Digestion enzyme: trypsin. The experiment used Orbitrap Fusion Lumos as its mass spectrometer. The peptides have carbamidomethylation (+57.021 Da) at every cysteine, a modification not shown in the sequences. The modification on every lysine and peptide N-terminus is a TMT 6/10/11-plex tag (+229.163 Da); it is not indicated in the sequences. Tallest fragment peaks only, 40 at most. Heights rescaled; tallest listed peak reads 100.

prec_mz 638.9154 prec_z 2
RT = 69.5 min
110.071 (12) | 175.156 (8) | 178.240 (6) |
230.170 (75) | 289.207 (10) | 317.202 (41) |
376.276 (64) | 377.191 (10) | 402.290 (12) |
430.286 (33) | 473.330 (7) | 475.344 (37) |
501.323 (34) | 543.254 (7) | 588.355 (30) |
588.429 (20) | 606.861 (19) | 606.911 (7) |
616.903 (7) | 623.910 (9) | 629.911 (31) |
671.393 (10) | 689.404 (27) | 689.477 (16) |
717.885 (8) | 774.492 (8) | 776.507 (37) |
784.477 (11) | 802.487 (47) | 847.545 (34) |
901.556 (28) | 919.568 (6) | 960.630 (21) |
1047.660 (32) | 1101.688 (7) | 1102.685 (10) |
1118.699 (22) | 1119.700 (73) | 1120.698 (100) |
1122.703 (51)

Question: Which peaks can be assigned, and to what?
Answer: y1+ +K 376.28, y2+ +V 475.34, y3+ +L 588.43, y4+ +T 689.48, y5+ +S 776.51, y6+ +A 847.55, y7+ +L 960.63, b1+ +S 317.20, b2+ +L 430.29, b3+ +A 501.32, b4+ +S 588.36, b5+ +T 689.40, b6+ +L 802.49, b7+ +V 901.56, b5-H2O+ 671.39, b6-H2O+ 784.48, a1+ 289.21, a2+ 402.29, a3+ 473.33, a6+ 774.49, precursor-H2O++ 629.91, intact tag 230.17

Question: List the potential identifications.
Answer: SLASTLVK, almost certain, 99%

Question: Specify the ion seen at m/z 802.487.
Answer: Peak at m/z 802.487, assigned b6+: the first 6 residues (SLASTL), charge 1+.

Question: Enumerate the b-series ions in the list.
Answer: b1, b2, b3, b4, b5, b6 and b7.